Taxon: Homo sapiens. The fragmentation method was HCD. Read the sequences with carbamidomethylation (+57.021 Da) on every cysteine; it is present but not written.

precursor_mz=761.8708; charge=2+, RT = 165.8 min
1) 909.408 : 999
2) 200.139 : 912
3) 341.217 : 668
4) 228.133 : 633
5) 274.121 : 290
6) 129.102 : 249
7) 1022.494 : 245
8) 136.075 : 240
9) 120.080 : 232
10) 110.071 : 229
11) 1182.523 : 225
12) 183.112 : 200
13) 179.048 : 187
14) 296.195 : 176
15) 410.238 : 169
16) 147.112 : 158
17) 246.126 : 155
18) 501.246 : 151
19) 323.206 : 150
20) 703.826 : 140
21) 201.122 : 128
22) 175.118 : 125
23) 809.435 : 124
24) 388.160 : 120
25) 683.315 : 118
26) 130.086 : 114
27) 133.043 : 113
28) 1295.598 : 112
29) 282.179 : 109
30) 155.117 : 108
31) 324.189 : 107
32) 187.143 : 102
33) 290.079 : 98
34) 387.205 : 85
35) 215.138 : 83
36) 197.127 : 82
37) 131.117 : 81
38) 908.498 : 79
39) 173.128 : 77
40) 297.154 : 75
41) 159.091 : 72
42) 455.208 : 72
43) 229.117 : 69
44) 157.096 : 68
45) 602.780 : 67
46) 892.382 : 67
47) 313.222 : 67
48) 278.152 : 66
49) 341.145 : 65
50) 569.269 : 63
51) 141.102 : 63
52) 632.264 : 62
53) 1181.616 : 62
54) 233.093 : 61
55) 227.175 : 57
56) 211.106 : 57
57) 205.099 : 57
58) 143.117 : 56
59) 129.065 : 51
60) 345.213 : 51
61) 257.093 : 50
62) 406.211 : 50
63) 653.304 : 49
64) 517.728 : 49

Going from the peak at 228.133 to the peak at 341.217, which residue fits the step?
The match is leucine or isoleucine (L/I): gap 113.084, residue mass 113.084.

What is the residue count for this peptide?
Its length is 12 residues.

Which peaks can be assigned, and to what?
| m/z | ion |
|---|---|
| 129.10 | y1-H2O |
| 130.09 | y1-NH3 |
| 133.04 | C(cam) immonium |
| 136.08 | Y immonium |
| 147.11 | y1 |
| 200.14 | a2 |
| 211.11 | b2-NH3 |
| 227.18 | internal-LL |
| 228.13 | b2 |
| 246.13 | internal-LC-CO |
| 274.12 | internal-LC |
| 278.15 | y2 |
| 313.22 | a3 |
| 323.21 | b3-H2O |
| 324.19 | b3-NH3 |
| 341.15 | internal-PEN |
| 341.22 | b3 |
| 387.21 | internal-LLC |
| 406.21 | y3 |
| 455.21 | y7++ |
| 501.25 | b4 |
| 569.27 | y4 |
| 632.26 | internal-PENYQ |
| 683.32 | y5 |
| 892.38 | y7-NH3 |
| 909.41 | y7 |
| 1022.49 | y8 |
| 1182.52 | y9 |
| 1295.60 | y10 |

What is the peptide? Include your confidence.
NLLCLPENYQMK - secure, 99%

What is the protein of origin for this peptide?
N-alpha-acetyltransferase 10 (NAA10, P41227), residues 18 to 29; number of other genes with the same peptide: 1.

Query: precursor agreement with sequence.
Expected m/z 761.8733; deviation -3.2 ppm.